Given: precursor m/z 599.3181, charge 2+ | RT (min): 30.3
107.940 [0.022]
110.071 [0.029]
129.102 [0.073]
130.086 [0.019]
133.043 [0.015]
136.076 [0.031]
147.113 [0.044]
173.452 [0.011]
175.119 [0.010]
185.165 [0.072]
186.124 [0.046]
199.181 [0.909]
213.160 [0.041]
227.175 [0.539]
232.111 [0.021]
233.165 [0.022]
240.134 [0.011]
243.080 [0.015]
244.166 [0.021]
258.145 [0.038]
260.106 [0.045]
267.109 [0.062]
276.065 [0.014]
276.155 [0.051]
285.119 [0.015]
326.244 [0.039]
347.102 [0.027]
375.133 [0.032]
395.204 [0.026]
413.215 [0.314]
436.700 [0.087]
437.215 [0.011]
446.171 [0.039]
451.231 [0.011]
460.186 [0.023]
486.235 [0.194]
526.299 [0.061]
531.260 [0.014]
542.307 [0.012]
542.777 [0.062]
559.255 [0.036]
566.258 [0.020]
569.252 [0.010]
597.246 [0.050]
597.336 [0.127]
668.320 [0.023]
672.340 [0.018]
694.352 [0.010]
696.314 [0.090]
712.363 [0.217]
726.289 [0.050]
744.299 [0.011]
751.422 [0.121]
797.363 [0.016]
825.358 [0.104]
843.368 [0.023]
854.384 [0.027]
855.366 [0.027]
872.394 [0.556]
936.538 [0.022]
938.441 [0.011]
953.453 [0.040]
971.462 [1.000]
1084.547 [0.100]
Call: IIVC[Carbamidomethyl]DAIHEK - 99%
PTMs: carbamidomethylation on C4 | Molecular formula: C52H88N14O16S | Calculated mass: 1196.6223 Da | Mass error: -0.6 ppm | Cleavages seen: 9 of 9 | Protein match: D-3-phosphoglycerate dehydrogenase (serA, A0AA86DXH8) | Protein positions: 6-15 | Precursor neutral mass: 1196.622 Da
Peak identities:
107.940 [0.022] "?"
110.071 [0.029] "H immonium"
129.102 [0.073] "y1-H2O"
130.086 [0.019] "y1-NH3"
133.043 [0.015] "C(cam) immonium"
136.076 [0.031] "?"
147.113 [0.044] "y1"
173.452 [0.011] "?"
175.119 [0.010] "?"
185.165 [0.072] "internal IV-CO"
186.124 [0.046] "?"
199.181 [0.909] "a2"
213.160 [0.041] "internal IV"
227.175 [0.539] "b2"
232.111 [0.021] "internal VC[Carbamidomethyl]-CO"
233.165 [0.022] "?"
240.134 [0.011] "?"
243.080 [0.015] "?"
244.166 [0.021] "?"
258.145 [0.038] "y2-H2O"
260.106 [0.045] "internal VC[Carbamidomethyl]"
267.109 [0.062] "internal HE"
276.065 [0.014] "internal C[Carbamidomethyl]D"
276.155 [0.051] "y2"
285.119 [0.015] "?"
326.244 [0.039] "b3"
347.102 [0.027] "internal C[Carbamidomethyl]DA"
375.133 [0.032] "internal VC[Carbamidomethyl]D"
395.204 [0.026] "y3-H2O"
413.215 [0.314] "y3"
436.700 [0.087] "y7^2+"
437.215 [0.011] "internal DAIH"
446.171 [0.039] "internal VC[Carbamidomethyl]DA"
451.231 [0.011] "internal AIHE"
460.186 [0.023] "internal C[Carbamidomethyl]DAI"
486.235 [0.194] "y8^2+"
526.299 [0.061] "y4"
531.260 [0.014] "?"
542.307 [0.012] "?"
542.777 [0.062] "y9^2+"
559.255 [0.036] "?"
566.258 [0.020] "?"
569.252 [0.010] "?"
597.246 [0.050] "?"
597.336 [0.127] "y5"
668.320 [0.023] "?"
672.340 [0.018] "b6"
694.352 [0.010] "y6-H2O"
696.314 [0.090] "?"
712.363 [0.217] "y6"
726.289 [0.050] "?"
744.299 [0.011] "?"
751.422 [0.121] "?"
797.363 [0.016] "?"
825.358 [0.104] "?"
843.368 [0.023] "?"
854.384 [0.027] "y7-H2O"
855.366 [0.027] "y7-NH3"
872.394 [0.556] "y7"
936.538 [0.022] "?"
938.441 [0.011] "?"
953.453 [0.040] "y8-H2O"
971.462 [1.000] "y8"
1084.547 [0.100] "y9"

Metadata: Organisms in this study: Sulfurospirillum multivorans and Sulfurospirillum cavolei NBRC 109482. Proteolysis was carried out with trypsin. Tandem mass spectra were obtained on Orbitrap Fusion by means of HCD fragmentation.